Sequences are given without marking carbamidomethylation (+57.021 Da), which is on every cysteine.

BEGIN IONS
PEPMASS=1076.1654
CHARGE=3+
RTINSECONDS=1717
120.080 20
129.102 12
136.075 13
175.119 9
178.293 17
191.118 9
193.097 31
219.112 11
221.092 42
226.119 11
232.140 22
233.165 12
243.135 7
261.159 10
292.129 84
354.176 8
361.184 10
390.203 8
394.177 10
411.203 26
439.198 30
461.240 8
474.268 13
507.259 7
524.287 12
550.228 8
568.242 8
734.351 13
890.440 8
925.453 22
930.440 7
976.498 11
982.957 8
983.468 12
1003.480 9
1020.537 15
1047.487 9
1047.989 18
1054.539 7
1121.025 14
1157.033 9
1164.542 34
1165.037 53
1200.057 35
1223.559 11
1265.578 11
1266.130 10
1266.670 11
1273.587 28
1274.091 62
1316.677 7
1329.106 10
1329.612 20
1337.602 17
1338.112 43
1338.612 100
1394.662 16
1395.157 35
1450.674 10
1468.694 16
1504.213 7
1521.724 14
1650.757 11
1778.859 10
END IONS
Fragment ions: [(175.119, "y1 +R"), (232.140, "y2 +G"), (361.184, "y3 +E"), (474.268, "y4 +I"), (734.351, "y6 +ME"), (976.498, "y8 +NK"), (1223.559, "y10 +SC"), (1337.602, "y11 +N"), (1450.674, "y12 +L"), (1521.724, "y13 +A"), (1650.757, "y14 +E"), (1778.859, "y15 +K"), (925.453, "y16^2 +A"), (982.957, "y17^2 +D"), (1047.487, "y18^2 +E"), (1121.025, "y19^2 +F"), (1164.542, "y20^2 +S"), (1200.057, "y21^2 +A"), (1273.587, "y22^2 +F"), (1338.112, "y23^2 +E"), (1394.662, "y24^2 +I"), (221.092, "b2 +GY"), (292.129, "b3 +A"), (439.198, "b4 +F"), (1329.106, "y23-18^2"), (1329.612, "y23-17^2"), (193.097, "a2"), (411.203, "a4"), (191.118, "internal AF-28"), (219.112, "internal AF"), (233.165, "internal FI-28"), (243.135, "internal IE"), (261.159, "internal FI"), (390.203, "internal FIE"), (461.240, "internal AFIE"), (120.080, "imm(F)"), (136.075, "imm(Y)"), (1047.989, "y18^2 isotope"), (1165.037, "y20^2 isotope"), (1274.091, "y22^2 isotope"), (1338.612, "y23^2 isotope"), (1395.157, "y24^2 isotope")]
Top candidate: GYAFIEFASFEDAKEALNSCNKMEIEGR
Match confidence: confident, 99%
Precursor error: -0.1 ppm; Intensity explained: 81%; Backbone bonds with an ion: 23 of 27; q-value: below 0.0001; Protein's organism: Mus musculus; Observed mass: 3225.474 Da; Stretches of unproven order: G1-Y2, S19-C20, N21-K22, M23-E24

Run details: In terms of species, the sample is from Mus musculus. Experimental condition: material: chromatoid body from testis; genotype: control (Smg6 floxed, Ngn3-Cre negative); extract: DDX4 immunoprecipitation (chromatoid body isolation). The sample was digested using trypsin. Note that the data were acquired on LTQ Orbitrap Elite with HCD fragmentation.